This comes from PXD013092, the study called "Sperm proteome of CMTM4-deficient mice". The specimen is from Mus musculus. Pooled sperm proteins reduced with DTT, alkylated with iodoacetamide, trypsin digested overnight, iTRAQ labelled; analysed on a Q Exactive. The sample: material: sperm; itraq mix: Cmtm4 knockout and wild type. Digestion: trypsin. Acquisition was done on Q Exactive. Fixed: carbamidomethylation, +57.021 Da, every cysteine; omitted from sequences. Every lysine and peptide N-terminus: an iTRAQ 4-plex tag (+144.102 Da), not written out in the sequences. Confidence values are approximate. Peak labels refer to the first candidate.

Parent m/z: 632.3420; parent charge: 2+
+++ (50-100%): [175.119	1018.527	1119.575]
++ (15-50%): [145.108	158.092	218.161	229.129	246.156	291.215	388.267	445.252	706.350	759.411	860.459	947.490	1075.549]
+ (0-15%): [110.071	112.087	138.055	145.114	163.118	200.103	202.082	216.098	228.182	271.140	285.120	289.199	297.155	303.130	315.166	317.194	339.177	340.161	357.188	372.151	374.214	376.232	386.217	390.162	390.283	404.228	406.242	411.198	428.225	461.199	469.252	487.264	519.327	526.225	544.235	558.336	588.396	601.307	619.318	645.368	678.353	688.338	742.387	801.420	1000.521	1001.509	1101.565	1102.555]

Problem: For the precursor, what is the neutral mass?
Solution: 1262.669 Da, calculated as (m/z − 1.00728) × 2.

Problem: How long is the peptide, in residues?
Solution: 11 residues long.

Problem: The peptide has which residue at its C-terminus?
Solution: R, that is, arginine.

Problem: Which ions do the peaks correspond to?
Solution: y1 (175.119) | y3 (374.214) | y4 (445.252) | y5 (558.336) | y6 (645.368) | y7 (759.411) | y8 (860.459) | y9 (947.490) | b1 (246.156) | b2 (317.194) | b3 (404.228) | b5 (619.318) | b6 (706.350) | b9 (1018.527) | y1-NH3 (158.092) | y2-NH3 (229.129) | y3-NH3 (357.188) | y4-NH3 (428.225) | y7-NH3 (742.387) | b3-H2O (386.217) | b4-H2O (487.264) | b5-H2O (601.307) | b6-H2O (688.338) | b7-H2O (801.420) | b9-H2O (1000.521) | b9-NH3 (1001.509) | a1 (218.161) | a2 (289.199) | a3 (376.232) | a6 (678.353) | internal AQ (200.103) | internal NS (202.082) | internal TN (216.098) | internal AQA (271.140) | internal STN-H2O (285.120) | internal NSI-H2O (297.155) | internal STN (303.130) | internal NSI (315.166) | internal STNS (390.162) | imm. R-NH3 (112.087) | cleaved tag (145.108)

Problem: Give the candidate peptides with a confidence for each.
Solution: {"TASTNSIAQAR": "99%"}